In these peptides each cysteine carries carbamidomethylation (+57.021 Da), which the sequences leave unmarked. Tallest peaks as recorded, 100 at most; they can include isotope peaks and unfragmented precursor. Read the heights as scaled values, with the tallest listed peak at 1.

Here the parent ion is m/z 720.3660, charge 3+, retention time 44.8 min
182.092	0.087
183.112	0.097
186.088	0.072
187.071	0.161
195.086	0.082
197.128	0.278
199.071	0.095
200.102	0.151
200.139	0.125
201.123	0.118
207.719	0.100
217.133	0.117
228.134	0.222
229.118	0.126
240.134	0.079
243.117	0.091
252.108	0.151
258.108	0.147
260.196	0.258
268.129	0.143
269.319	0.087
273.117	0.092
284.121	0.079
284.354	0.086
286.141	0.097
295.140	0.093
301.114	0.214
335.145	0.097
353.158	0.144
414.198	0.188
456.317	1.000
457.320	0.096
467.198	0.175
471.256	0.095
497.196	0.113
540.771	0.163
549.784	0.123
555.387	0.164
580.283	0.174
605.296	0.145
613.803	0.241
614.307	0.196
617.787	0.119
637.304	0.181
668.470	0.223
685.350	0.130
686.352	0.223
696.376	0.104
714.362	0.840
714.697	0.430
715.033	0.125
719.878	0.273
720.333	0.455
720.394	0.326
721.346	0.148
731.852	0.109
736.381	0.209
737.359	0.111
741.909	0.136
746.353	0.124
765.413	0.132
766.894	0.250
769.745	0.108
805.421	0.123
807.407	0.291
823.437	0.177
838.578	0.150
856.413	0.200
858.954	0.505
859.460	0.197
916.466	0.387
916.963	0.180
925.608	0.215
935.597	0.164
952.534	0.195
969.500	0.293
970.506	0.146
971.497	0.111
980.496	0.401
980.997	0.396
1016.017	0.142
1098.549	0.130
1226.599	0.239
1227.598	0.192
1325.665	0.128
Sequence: QAQDAIIREQWVQVMMGR
Confidence: 90%
Mods: none
Formula: C92H151N29O27S2
Precursor mass error: -0.6 ppm
Explained intensity: 28%
Bonds covered: 7 of 17
Protein match: Uncharacterized protein (CTHT_0060200, G0SEZ1)
Residues: 33-50
Protein's organism: Chaetomium thermophilum
Assignments:
182.092,y(3) 2+
200.102,b(2)
497.196,b(5)-NH3
714.362,p-H2O 3+
714.697,p-H2O 3+ M+1
715.033,p-H2O 3+ M+2
766.894,y(12) 2+
823.437,y(13) 2+
858.954,y(14) 2+
859.460,y(14) 2+ M+1
916.466,y(15) 2+
916.963,y(15) 2+ M+1
971.497,y(16)-H2O 2+
980.496,y(16) 2+
980.997,y(16) 2+ M+1
1016.017,y(17) 2+

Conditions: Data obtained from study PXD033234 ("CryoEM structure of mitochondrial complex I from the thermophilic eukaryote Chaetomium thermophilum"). The material is from Thermochaetoides thermophila. Experimental condition: material: purified mitochondrial complex I. The digesting enzyme was trypsin. Instrument: Orbitrap Fusion Lumos (fragmentation by HCD).